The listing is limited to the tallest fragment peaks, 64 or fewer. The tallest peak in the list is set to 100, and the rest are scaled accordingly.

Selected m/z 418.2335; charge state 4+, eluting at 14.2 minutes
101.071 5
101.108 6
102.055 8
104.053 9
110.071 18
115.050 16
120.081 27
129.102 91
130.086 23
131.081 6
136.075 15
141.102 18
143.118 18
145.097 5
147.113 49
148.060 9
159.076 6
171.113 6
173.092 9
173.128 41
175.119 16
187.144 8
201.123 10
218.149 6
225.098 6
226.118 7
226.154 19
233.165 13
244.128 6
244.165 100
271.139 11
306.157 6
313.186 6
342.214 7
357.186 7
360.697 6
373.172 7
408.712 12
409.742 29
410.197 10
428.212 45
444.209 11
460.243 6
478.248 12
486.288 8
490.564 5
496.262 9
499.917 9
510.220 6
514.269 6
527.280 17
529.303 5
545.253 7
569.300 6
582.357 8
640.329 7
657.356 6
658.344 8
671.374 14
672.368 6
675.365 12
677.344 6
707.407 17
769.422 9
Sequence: KDEATLK[GG]VPSKDPK (80%); KDEATLKVPSK[GG]DPK (20%)
The doubt is over which residue is modified.
Neutral mass: 1668.905 Da
Matched peaks (top candidate):
* 244.17 = y2
* 129.10 = y1-H2O
* 147.11 = y1
* 428.21 = internal-PSKD
* 130.09 = y1-NH3
* 226.15 = y2-H2O
* 671.37 = y6
* 444.21 = b4
* 658.34 = b6
* 102.06 = imm(E)
* 545.25 = b5
* 226.12 = b2-H2O
* 640.33 = b6-H2O
* 373.17 = b3
* 313.19 = internal-PSK
* 101.11 = a1
* 244.13 = b2

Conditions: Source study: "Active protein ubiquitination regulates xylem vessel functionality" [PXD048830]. The sample analysed here came from Arabidopsis thaliana. Recorded for this sample: material: seedling; treatment: dexamethasone (DEX); dose: 10 uM; time: 6 h; medium: Murashige and Skoog medium; extract: ubiquitin remnant (K-ε-GG) peptide immunoprecipitation. Digestion of the proteins employed trypsin. The mass spectrometer used was Q Exactive Plus, with HCD as the fragmentation method.